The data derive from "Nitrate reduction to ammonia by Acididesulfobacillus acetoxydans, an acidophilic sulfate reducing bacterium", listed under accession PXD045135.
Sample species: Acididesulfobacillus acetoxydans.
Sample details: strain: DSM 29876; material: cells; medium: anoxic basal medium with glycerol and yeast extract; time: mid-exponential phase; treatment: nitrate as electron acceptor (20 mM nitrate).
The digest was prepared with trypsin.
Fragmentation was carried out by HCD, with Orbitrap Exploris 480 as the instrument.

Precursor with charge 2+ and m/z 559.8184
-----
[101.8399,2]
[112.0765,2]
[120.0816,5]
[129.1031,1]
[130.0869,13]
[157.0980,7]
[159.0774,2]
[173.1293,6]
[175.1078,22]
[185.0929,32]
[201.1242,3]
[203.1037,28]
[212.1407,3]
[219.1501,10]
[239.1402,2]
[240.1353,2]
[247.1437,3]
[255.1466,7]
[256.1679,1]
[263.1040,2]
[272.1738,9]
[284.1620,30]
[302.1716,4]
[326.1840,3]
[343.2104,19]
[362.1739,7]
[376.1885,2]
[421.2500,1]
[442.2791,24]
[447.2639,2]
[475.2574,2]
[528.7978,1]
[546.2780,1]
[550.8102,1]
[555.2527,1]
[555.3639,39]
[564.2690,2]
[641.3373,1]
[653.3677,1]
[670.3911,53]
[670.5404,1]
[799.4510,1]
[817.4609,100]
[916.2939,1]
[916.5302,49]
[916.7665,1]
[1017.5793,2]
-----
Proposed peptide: TTVFDLVAPR
Estimated confidence: 0.99
Mods: none
Formula: C51H83N13O15
Theoretical neutral mass: 1117.6132 Da
Mass error: +8.1 ppm
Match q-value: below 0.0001
Protein match: Molybdopterin molybdenumtransferase (DEACI_2566, A0A8S0Y3B0)
Measured neutral mass: 1117.622 Da
Residues the ladder does not order: P9-R10
Fragment annotation: 120.0816 imm. F | 173.1293 int TV-CO | 175.1078 a2 | 185.0929 b2-H2O | 201.1242 int TV | 203.1037 b2 | 219.1501 int VF-CO | 247.1437 int VF | 255.1466 y2-NH3 | 263.1040 int FD | 272.1738 y2 | 284.1620 b3-H2O | 302.1716 b3 | 326.1840 y3-NH3 | 343.2104 y3 | 362.1739 int VFD | 376.1885 int FDL | 442.2791 y4 | 475.2574 int VFDL | 550.8102 p-H2O^2 | 555.3639 y5 | 564.2690 b5 | 653.3677 y6-NH3 | 670.3911 y6 | 799.4510 y7-H2O | 817.4609 y7 | 916.5302 y8 | 1017.5793 y9